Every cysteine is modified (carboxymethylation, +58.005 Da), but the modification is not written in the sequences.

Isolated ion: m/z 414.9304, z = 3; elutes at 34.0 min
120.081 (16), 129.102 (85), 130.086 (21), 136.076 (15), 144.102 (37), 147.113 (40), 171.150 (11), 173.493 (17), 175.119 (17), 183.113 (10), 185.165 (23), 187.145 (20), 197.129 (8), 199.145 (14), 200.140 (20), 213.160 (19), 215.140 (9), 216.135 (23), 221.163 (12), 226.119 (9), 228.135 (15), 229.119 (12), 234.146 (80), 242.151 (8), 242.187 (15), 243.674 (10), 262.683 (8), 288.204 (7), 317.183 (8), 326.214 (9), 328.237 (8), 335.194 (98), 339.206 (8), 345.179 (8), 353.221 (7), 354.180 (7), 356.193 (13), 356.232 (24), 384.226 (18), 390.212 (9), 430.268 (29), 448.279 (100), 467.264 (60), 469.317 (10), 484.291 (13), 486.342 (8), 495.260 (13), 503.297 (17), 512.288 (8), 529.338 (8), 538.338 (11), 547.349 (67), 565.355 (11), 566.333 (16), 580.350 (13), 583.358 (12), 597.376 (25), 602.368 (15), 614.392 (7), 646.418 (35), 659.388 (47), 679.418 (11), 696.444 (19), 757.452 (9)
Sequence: IKNLQVVLTSK
Confidence: 0.99
Mods: none | Formula: C56H103N15O16 | Precursor mass error: -1.1 ppm | Matched intensity: 68% | Bond coverage: 10 of 10 | Residues the ladder does not order: none
Matched peaks:
mz,ion
448.279,y4
335.194,y3
129.102,y1-18
234.146,y2
547.349,y5
147.113,y1
646.418,y6
430.268,y4-18
597.376,b5
356.232,b3
216.135,y2-18
185.165,internal-VL-28
130.086,y1-17
187.145,internal-LT-28
200.140,internal-NL-28
696.444,b6
213.160,internal-VL
228.135,internal-NL
242.187,b2
199.145,internal-VV
356.193,internal-NLQ
484.291,internal-KNLQ
580.350,b5-17
171.150,internal-VV-28
565.355,y10(2+)
679.418,b6-17
469.317,b4
757.452,y7-17
215.140,internal-LT
317.183,y3-18
197.129,internal-LT-18
339.206,b3-17
328.237,a3
529.338,y5-18
242.151,internal-LQ

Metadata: Sample origin: Sus scrofa. Conditions of this sample: material: vocal fold; treatment: decellularized. Peptides were produced with trypsin as the protease. Acquired on Orbitrap Fusion.